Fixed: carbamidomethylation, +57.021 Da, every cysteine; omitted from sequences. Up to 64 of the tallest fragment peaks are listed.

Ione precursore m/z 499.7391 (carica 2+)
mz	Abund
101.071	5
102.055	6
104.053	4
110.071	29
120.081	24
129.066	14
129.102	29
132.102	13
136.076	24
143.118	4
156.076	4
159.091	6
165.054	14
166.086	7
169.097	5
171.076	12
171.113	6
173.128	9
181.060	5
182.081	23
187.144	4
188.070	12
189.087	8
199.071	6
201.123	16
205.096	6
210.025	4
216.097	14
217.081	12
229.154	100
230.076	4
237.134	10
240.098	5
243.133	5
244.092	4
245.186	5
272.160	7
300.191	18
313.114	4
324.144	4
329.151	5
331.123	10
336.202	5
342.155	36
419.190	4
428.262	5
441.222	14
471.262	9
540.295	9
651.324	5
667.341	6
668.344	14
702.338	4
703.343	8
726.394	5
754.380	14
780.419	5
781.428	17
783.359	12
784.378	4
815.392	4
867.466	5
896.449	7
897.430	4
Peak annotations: Q immonium at 101.071 | H immonium at 110.071 | W immonium at 159.091 | b2-NH3 at 199.071 | y1 at 205.096 | b2 at 216.097 | b3-H2O at 313.114 | y2-H2O at 324.144 | b3 at 331.123 | internal VVH at 336.202 | y2 at 342.155 | y3 at 441.222 | y4 at 540.295 | y5-NH3 at 651.324 | y5 at 668.344
Plausible peptides:
* TNDQVVHW, probability 99%
Modifications: none
Error: +1.9 ppm
Share of listed intensity explained: 24%
Bonds covered: 6 of 7
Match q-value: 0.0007
Order not shown by the fragments: T1-N2

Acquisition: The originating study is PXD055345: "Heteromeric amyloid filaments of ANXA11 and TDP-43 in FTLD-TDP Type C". Sample: Homo sapiens. Sample conditions: material: prefrontal cortex, sarkosyl-insoluble filament extract; clinical group: FTLD-TDP type C; extract: sarkosyl-insoluble, chymotrypsin digest; fraction: 1. The proteins had been digested by chymotrypsin. Spectra were recorded on Q Exactive Plus using HCD fragmentation.